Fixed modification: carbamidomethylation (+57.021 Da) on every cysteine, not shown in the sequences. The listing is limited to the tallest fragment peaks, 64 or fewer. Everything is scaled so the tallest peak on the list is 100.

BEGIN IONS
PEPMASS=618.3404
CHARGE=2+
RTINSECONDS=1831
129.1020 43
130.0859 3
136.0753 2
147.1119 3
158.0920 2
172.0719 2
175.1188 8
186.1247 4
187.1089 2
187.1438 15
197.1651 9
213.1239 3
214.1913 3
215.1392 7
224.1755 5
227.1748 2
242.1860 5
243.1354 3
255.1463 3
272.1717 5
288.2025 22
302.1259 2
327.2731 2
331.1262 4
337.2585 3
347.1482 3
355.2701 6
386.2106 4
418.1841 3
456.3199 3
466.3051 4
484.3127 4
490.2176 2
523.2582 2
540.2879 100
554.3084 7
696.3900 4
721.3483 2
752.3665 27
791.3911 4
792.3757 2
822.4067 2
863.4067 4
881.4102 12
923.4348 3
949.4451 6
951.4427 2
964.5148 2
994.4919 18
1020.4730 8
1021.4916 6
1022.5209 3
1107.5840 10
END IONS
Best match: KLIEPDPGNPR - 99%
Bond coverage: 8 of 10 | Protein match: Two-component transcriptional regulator, winged helix family (ompR, Q1LM00) | Order not fixed by the main ion series: P5-D6, P7-G8
Peak annotations: y5+ at 540.2879, y7+ at 752.3665, y9+ at 994.4919, y8+ at 881.4102, y10+ at 1107.5840, y1+ at 175.1188, int(IE-CO) at 215.1392, b3+ at 355.2701, b2-H2O+ at 224.1755, b2+ at 242.1860, y2+ at 272.1717, b4+ at 484.3127, b6+ at 696.3900, y3+ at 386.2106, y8-H2O+ at 863.4067, b4-H2O+ at 466.3051, b3-H2O+ at 337.2585, a4+ at 456.3199, int(IE) at 243.1354, y2-NH3+ at 255.1463, a2+ at 214.1913, y5-NH3+ at 523.2582, a3+ at 327.2731, y1-NH3+ at 158.0920, b9+ at 964.5148, int(LI) at 227.1748, int(GN) at 172.0719

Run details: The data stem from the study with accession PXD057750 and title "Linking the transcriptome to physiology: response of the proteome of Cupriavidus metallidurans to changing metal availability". Sample species: Cupriavidus metallidurans CH34. Recorded for this sample: medium: Tris-buffered mineral salt medium with sodium gluconate. Digest: trypsin. The instrument was Orbitrap Exploris 480, and the fragmentation method was HCD.